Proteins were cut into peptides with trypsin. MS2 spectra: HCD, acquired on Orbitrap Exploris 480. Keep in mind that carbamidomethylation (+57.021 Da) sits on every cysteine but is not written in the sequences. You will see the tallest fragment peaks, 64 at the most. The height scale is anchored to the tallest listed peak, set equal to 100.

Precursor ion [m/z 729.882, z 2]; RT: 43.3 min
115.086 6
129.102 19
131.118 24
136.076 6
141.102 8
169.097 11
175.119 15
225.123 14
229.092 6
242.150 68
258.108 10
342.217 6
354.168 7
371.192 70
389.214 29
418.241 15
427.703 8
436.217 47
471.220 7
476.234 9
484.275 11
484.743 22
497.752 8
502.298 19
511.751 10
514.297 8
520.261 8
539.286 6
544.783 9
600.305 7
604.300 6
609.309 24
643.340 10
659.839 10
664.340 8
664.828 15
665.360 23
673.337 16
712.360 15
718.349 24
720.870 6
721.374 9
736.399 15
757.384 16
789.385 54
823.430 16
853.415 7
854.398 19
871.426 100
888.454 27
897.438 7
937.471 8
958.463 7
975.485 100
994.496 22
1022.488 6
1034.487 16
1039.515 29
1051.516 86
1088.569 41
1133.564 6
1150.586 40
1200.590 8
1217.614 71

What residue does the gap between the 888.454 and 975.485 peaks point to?
Between the peaks lies a gap of 87.031, matching serine (S), for which the residue mass is 87.032.

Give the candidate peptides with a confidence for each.
LQEISVANADKDR
Confidence in the match: almost certain

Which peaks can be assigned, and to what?
175.12 (y(1)) | 225.12 (b(2)-NH3) | 242.15 (b(2)) | 258.11 (internal-QE) | 354.17 (b(3)-NH3) | 371.19 (b(3)) | 418.24 (y(3)) | 436.22 (y(8)-NH3++) | 484.28 (b(4)) | 544.78 (y(10)++) | 600.31 (y(11)-H2O++) | 604.30 (y(5)) | 609.31 (y(11)++) | 664.34 (y(12)-H2O++) | 664.83 (y(12)-NH3++) | 673.34 (y(12)++) | 718.35 (y(6)) | 720.87 (prec-H2O++) | 721.37 (prec-NH3++) | 789.39 (y(7)) | 871.43 (y(8)-NH3) | 888.45 (y(8)) | 958.46 (y(9)-NH3) | 975.49 (y(9)) | 1088.57 (y(10)) | 1200.59 (y(11)-NH3) | 1217.61 (y(11))
Further peaks fit a co-eluting peptide: KNVTAENNPAVGGNSAYINQK (3+, m/z 730.37): 389.21 (y(3)) | 502.30 (y(4)) | 514.30 (b(5)) | 643.34 (b(6)) | 665.36 (y(5)) | 736.40 (y(6)) | 757.38 (b(7)) | 823.43 (y(7)) | 937.47 (y(8)) | 994.50 (y(9)) | 1039.52 (b(10)) | 1051.52 (y(10)) | 1150.59 (y(11))